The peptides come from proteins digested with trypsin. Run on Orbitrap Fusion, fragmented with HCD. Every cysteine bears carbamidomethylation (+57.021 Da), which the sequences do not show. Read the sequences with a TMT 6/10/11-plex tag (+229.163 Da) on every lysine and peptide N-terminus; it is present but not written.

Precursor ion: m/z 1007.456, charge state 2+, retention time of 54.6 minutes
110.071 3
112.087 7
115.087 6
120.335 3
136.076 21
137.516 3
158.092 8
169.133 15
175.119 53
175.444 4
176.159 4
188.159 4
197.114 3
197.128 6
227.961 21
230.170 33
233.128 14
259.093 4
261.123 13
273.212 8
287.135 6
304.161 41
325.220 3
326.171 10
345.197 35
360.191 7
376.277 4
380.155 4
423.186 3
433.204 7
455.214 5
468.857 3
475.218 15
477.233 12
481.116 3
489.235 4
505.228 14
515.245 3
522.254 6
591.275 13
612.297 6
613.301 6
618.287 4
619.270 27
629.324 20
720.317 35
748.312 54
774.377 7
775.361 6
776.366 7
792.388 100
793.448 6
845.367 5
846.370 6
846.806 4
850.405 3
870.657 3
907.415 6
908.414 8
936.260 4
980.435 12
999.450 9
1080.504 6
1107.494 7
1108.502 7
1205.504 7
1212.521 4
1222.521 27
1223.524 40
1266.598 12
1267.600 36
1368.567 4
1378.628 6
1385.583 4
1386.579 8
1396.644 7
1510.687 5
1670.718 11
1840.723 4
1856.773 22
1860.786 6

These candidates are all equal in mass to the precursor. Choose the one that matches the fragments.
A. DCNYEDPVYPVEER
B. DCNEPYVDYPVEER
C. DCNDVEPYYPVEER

DCNEPYVDYPVEER, candidate B.

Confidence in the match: 99%
Fragment assignments: 112.087: immonium R-NH3; 136.076: immonium Y; 158.092: y1-NH3; 169.133: PV-CO internal; 175.119: y1; 197.128: PV internal; 230.170: cleaved tag; 233.128: PY-CO internal; 259.093: EE internal; 261.123: PY internal; 287.135: y2-NH3; 304.161: y2; 326.171: PVE internal; 345.197: b1; 360.191: PYV internal; 433.204: y3; 455.214: PVEE internal; 475.218: PYVD internal; 477.233: a2; 489.235: EPYV internal; 505.228: b2; 515.245: y4-NH3; 591.275: a3; 612.297: y5-NH3; 619.270: b3; 629.324: y5; 720.317: a4; 748.312: b4; 774.377: y6-H2O; 775.361: y6-NH3; 792.388: y6; 845.367: b5; 907.415: y7; 1107.494: b7; 1108.502: b7 13C; 1205.504: b8-NH3; 1222.521: b8; 1223.524: b8 13C; 1266.598: y10; 1368.567: b9-NH3; 1385.583: b9